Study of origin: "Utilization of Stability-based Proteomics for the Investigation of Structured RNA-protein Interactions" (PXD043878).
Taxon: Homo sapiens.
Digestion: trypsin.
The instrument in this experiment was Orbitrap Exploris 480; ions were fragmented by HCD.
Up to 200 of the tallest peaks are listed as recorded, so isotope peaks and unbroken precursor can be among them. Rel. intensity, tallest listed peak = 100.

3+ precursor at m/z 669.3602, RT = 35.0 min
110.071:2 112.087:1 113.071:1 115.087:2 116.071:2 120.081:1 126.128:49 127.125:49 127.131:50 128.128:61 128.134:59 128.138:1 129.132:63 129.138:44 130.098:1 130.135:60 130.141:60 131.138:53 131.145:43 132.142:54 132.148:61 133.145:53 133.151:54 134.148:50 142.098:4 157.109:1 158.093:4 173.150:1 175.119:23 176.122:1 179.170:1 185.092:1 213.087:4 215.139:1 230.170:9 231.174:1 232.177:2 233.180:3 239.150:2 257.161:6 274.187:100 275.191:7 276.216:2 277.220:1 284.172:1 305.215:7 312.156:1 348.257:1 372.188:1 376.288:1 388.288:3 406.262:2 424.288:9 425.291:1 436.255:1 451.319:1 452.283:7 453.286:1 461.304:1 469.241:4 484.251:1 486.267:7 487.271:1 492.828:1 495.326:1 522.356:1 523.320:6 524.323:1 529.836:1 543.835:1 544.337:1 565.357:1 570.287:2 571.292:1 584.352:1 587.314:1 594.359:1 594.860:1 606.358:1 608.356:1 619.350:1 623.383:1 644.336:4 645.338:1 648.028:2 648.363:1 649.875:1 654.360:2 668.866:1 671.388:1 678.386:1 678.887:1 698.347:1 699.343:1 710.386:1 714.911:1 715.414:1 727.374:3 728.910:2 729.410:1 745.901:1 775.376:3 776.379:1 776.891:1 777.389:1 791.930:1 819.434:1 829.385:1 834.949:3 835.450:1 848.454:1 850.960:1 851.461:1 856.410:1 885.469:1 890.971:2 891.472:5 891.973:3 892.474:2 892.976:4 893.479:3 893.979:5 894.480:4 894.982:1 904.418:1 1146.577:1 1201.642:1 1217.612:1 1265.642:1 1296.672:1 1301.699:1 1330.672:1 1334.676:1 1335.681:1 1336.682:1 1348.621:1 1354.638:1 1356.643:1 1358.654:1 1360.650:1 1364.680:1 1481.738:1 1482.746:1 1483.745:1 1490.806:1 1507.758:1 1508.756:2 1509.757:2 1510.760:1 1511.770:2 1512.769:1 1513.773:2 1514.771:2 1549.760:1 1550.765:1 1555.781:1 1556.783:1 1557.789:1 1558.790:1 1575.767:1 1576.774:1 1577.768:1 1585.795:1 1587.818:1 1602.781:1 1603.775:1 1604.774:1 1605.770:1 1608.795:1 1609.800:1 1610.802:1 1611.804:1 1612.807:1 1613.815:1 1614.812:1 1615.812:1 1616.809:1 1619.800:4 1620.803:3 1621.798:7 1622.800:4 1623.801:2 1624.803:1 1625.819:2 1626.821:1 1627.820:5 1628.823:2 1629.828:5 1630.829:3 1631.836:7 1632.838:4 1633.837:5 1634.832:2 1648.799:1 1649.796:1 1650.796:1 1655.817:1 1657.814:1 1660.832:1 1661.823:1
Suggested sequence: (tmtpro)-FAMK(tmtpro)EM(ox)GTPDVR, probability 85% or (tmtpro)-FAM(ox)K(tmtpro)EMGTPDVR, probability 10%
PTMs: a TMTpro tag on the N-terminus, a TMTpro tag on K4 and oxidation on M6; Calculated mass: 2005.0622 Da; Error: -1.7 ppm; Explained intensity: 83%; Bond coverage: 10 of 11; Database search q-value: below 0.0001; Protein match: Large ribosomal subunit protein eL31 (RPL31, P62899); Location: 52-63; Neutral mass: 2005.059 Da
What each peak is, assuming the first:
175.119: y1+
274.187: y2+
486.267: y4+
587.314: y5+
644.336: y6+
1483.745: y10+
452.283: b1+
523.320: b2+
654.360: b3+
543.835: b4++
608.356: b5++
710.386: b7++
157.109: y1-H2O+
158.093: y1-NH3+
257.161: y2-NH3+
372.188: y3-NH3+
469.241: y4-NH3+
570.287: y5-NH3+
727.374: y7-CH4SO+
856.410: y8-CH4SO+
1335.681: y9-NH3+
424.288: a1+
495.326: a2+
648.028: parent-CH4SO+++
185.092: internal PD-CO
213.087: internal PD
312.156: internal PDV
112.087: imm. R-NH3
120.081: imm. F
305.215: whole tag
126.128: reporter
127.125: reporter
127.131: reporter
128.128: reporter
128.134: reporter
128.138: reporter
129.132: reporter
129.138: reporter
130.135: reporter
130.141: reporter
131.138: reporter
131.145: reporter
132.142: reporter
132.148: reporter
133.145: reporter
133.151: reporter
134.148: reporter
176.122: y1+ iso1
275.191: y2+ iso1
425.291: a1+ iso1
453.286: b1+ iso1
487.271: y4+ iso1
524.323: b2+ iso1
544.337: b4++ iso1
571.292: y5-NH3+ iso1
645.338: y6+ iso1
648.363: parent-CH4SO+++ iso1
1336.682: y9-NH3+ iso1